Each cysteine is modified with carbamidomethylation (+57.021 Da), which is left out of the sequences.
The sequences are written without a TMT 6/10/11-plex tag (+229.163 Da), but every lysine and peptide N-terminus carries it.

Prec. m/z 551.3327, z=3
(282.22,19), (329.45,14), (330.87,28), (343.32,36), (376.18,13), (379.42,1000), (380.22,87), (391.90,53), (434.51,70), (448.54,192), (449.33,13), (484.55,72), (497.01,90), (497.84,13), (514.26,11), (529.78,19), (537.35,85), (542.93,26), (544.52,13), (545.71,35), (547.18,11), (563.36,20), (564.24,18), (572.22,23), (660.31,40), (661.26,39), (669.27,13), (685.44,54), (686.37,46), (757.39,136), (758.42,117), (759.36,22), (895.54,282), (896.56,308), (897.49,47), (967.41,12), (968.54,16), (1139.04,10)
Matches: {"ARN[Deamidated]LPLPPPPPPR": "uncertain, 60%", "AR[Deamidated]NLPLPPPPPPR": "uncertain, 40%"}
Source protein: Heterogeneous nuclear ribonucleoprotein K (HNRNPK, P61978) | Residues: 304-316 | Protein's organism: Homo sapiens
Fragment annotation for the first candidate:
(282.22,19) "?", (329.45,14) "?", (330.87,28) "y6++", (343.32,36) "b4++", (376.18,13) "?", (379.42,1000) "y7++", (380.22,87) "?", (391.90,53) "b5++", (434.51,70) "?", (448.54,192) "b6++", (449.33,13) "?", (484.55,72) "y9++", (497.01,90) "b7++", (497.84,13) "?", (514.26,11) "?", (529.78,19) "?", (537.35,85) "?", (542.93,26) "?", (544.52,13) "?", (545.71,35) "?", (547.18,11) "?", (563.36,20) "?", (564.24,18) "?", (572.22,23) "b3", (660.31,40) "y6", (661.26,39) "?", (669.27,13) "?", (685.44,54) "b4", (686.37,46) "?", (757.39,136) "y7", (758.42,117) "?", (759.36,22) "?", (895.54,282) "b6", (896.56,308) "?", (897.49,47) "?", (967.41,12) "?", (968.54,16) "?", (1139.04,10) "?"

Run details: The sample derives from Homo sapiens. Protein cleavage by trypsin. The measurements used Orbitrap Fusion as the mass spectrometer and CID for fragmentation. Fragment m/z values are accurate only to about 0.5.